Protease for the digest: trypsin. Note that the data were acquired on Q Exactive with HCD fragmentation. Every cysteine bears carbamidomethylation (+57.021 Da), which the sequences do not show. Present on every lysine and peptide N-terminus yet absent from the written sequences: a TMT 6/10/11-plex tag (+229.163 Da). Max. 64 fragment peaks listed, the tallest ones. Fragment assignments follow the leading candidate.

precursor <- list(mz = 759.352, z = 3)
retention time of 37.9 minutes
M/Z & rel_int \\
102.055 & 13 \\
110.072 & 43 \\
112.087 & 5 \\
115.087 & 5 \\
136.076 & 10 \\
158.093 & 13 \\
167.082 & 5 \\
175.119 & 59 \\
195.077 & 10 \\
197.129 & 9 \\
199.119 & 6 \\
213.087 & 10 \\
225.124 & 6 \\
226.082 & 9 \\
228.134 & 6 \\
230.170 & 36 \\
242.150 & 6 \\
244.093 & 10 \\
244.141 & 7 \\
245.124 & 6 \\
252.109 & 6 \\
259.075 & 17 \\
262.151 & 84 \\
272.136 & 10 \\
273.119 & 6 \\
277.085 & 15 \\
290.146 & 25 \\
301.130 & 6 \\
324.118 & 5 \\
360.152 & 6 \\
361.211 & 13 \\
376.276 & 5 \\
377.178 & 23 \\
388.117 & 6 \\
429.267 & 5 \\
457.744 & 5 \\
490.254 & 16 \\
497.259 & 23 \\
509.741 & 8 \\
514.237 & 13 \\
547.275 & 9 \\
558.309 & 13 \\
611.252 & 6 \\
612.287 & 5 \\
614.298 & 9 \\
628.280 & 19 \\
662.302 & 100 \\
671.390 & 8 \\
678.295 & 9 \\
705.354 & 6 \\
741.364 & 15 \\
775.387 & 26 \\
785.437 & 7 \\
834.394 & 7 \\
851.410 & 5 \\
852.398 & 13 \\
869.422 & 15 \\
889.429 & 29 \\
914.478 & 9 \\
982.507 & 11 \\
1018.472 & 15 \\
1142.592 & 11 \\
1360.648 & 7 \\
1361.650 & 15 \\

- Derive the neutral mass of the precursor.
  2275.034 Da, obtained as 3 × (m/z − 1.00728).

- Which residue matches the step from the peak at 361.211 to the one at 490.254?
  Here the gap is 129.043, a match for glutamate (E) with its residue mass of 129.043.

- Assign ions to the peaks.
  m/z 175.12: y(1)+ +R
m/z 290.15: y(2)+ +N(deam)
m/z 377.18: y(3)+ +S
m/z 514.24: y(4)+ +H
m/z 628.28: y(5)+ +N
m/z 741.36: y(6)+ +L
m/z 869.42: y(7)+ +Q
m/z 982.51: y(8)+ +I
m/z 361.21: b(1)+ +M
m/z 490.25: b(2)+ +E
m/z 547.28: b(3)+ +G
m/z 662.30: b(4)+ +D
m/z 775.39: b(5)+ +L
m/z 889.43: b(6)+ +N
m/z 1018.47: b(7)+ +E
m/z 158.09: y(1)-NH3+
m/z 272.14: y(2)-H2O+
m/z 273.12: y(2)-NH3+
m/z 360.15: y(3)-NH3+
m/z 611.25: y(5)-NH3+
m/z 851.41: y(7)-H2O+
m/z 852.40: y(7)-NH3+
m/z 226.08: internal-NE-H2O
m/z 228.13: internal-LN
m/z 242.15: internal-IQ
m/z 244.09: internal-NE
m/z 252.11: internal-NH
m/z 259.08: internal-EM(ox)-H2O
m/z 277.09: internal-EM(ox)
m/z 102.06: imm. E
m/z 110.07: imm. H
m/z 112.09: imm. R-NH3
m/z 230.17: whole tag

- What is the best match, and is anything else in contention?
  MEGDLNEM(ox)EIQLNHSN(deam)R
How sure: 0.99

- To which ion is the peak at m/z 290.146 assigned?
  Ion: y(2)+. m/z: 290.146. Corresponds to the last 2 residues (NR), charge 1+.